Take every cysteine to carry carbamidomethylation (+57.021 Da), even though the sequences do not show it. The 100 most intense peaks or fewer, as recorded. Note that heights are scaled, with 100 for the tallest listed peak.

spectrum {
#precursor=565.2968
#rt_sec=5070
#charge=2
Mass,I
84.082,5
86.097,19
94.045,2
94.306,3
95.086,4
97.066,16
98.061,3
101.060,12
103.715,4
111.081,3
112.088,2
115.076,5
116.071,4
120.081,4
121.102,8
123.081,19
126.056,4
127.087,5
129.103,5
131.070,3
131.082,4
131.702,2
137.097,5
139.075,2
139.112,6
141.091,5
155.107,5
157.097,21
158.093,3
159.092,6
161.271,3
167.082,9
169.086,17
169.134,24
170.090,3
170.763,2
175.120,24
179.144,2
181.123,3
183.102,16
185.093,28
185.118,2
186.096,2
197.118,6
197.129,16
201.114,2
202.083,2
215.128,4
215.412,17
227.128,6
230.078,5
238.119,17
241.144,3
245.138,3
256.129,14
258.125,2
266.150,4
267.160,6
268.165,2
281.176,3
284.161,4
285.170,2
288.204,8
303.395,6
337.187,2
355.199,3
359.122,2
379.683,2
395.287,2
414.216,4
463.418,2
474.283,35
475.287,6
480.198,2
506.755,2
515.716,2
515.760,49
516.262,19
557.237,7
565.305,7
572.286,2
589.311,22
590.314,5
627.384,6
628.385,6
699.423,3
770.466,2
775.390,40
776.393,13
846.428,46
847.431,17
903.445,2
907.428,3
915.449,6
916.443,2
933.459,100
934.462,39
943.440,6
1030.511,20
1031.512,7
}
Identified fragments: 175.120 y1; 288.204 y2; 474.283 y3; 589.311 y4; 775.390 y5; 846.428 y6; 933.459 y7; 1030.511 y8; 515.760 y8²⁺; 197.129 b2; 284.161 b3; 355.199 b4; 158.093 y1-NH3; 572.286 y4-NH3; 379.683 y5-NH3²⁺; 915.449 y7-H2O; 506.755 y8-H2O²⁺; 266.150 b3-H2O; 337.187 b4-H2O; 169.134 a2; 157.097 int PS-CO; 167.082 int PS-H2O; 185.093 int PS; 238.119 int PSA-H2O; 256.129 int PSA; 258.125 int AW; 557.237 int PSAWD; 86.097 imm L/I; 112.088 imm R-NH3; 159.092 imm W; 186.096 int PS M+1; 475.287 y3 M+1; 516.262 y8²⁺ M+1; 590.314 y4 M+1; 776.393 y5 M+1; 847.431 y6 M+1; 934.462 y7 M+1; 1031.512 y8 M+1
Putative peptide: VPSAWDWLR
Conf.: 99%
Not ruled out: -
Theoretical neutral mass: 1128.5716 Da | Matched intensity: 68% | Protein: Tetrahydromethanopterin S-methyltransferase subunit H (mtrH, Q6LWY7) | Residues: 230-238 | Species: Methanococcus maripaludis | Residues the ladder does not order: none

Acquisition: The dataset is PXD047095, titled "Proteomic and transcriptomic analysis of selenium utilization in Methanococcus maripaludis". Taxon: Methanococcus maripaludis. Conditions of this sample: strain: JJ (DSM 2067); genome: CP026606; material: cells; medium: McSe medium. Proteins were digested with trypsin. MS2 spectra: HCD, acquired on Q Exactive.